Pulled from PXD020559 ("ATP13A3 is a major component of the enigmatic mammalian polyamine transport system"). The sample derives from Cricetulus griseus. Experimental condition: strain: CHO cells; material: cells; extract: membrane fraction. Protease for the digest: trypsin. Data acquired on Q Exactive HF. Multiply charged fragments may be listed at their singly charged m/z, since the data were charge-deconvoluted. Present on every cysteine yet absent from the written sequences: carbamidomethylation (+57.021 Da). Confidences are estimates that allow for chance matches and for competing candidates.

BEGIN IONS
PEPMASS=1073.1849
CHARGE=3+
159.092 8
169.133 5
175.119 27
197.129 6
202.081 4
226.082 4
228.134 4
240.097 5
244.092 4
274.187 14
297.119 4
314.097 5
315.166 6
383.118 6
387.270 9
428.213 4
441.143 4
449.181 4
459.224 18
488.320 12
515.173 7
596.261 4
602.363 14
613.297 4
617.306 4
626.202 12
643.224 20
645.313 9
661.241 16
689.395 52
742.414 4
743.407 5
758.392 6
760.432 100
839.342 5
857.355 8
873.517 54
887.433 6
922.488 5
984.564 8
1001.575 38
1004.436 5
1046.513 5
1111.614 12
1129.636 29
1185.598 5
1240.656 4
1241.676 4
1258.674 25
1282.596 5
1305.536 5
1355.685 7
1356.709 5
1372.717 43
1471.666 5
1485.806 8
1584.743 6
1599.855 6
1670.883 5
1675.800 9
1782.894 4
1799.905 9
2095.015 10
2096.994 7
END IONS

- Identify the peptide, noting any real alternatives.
  EDSSNQPVFDWIEANLNEQQIASNTLVR, probability 99%

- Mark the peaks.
  y7 = 760.432; y8 = 873.517; y6 = 689.395; y12 = 1372.717; y9 = 1001.575; y10 = 1129.636; y1 = 175.119; y11 = 1258.674; int. PVFD = 459.224; b6 = 661.241; y2 = 274.187; y5 = 602.363; y4 = 488.320; y10-H2O = 1111.614; y3 = 387.270; y13 = 1485.806; b8 = 857.355; imm(W) = 159.092; b5-H2O = 515.173; y12-NH3 = 1355.685; int. PVFDWI = 758.392; int. PV = 197.129; y14 = 1599.855; b11 = 1305.536; y13^2 = 743.407; int. PV-CO = 169.133; b3-H2O = 314.097; y15 = 1670.883; b9 = 1004.436; int. IEAN = 428.213; y11-H2O = 1240.656; int. SN = 202.081; int. FDW = 449.181; y16-NH3 = 1782.894; int. NL = 228.134; int. NE-H2O = 226.082; int. NE = 244.092; y7-H2O = 742.414